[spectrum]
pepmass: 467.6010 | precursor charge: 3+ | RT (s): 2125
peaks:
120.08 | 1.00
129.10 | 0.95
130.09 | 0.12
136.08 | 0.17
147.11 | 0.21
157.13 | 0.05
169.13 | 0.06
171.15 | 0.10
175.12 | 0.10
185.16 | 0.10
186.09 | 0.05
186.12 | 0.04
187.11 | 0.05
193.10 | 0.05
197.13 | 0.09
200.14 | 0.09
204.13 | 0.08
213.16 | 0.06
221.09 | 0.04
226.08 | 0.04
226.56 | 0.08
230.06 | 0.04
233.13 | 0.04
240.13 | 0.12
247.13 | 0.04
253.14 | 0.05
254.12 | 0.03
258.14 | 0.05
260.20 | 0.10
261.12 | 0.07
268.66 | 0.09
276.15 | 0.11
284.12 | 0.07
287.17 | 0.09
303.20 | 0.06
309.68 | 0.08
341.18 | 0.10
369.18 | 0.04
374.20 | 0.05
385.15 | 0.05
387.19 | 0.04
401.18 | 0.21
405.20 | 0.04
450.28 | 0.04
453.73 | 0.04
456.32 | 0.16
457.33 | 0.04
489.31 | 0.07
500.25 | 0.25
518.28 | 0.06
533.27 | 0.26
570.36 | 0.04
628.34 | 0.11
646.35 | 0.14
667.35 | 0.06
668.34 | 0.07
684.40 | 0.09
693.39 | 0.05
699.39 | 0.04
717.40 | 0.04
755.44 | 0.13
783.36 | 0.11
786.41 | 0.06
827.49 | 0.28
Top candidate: SGKPYIANNPVLK
Conf.: 99%
Alternatives: none close
Elemental formula: C64H105N17O18
Explained intensity: 36%
Bond coverage: 7 of 12
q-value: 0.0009
Protein match: ABC-type sugar transport system, periplasmic component (Ferpe_1216, H9UCR1)
Position in protein: 209-221
Precursor neutral mass: 1399.781 Da
Residues whose order the peaks leave open: S1-Y5, P10-V11
Fragment annotation:
y1-H2O 129.10
b5 533.27
y1 147.11
imm. Y 136.08
y4 456.32
b6 646.35
y7 755.44
y1-NH3 130.09
b6-H2O 628.34
y2 260.20
y6 684.40
int. PYI 374.20
y5 570.36
b7 717.40

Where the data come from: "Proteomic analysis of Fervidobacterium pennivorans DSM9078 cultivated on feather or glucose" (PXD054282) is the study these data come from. The biological source of the sample is Fervidobacterium pennivorans DSM 9078. Conditions of this sample: strain: DSM 9078; genome: CP003260. Proteins were cut into peptides with trypsin. Acquired on Orbitrap Exploris 480.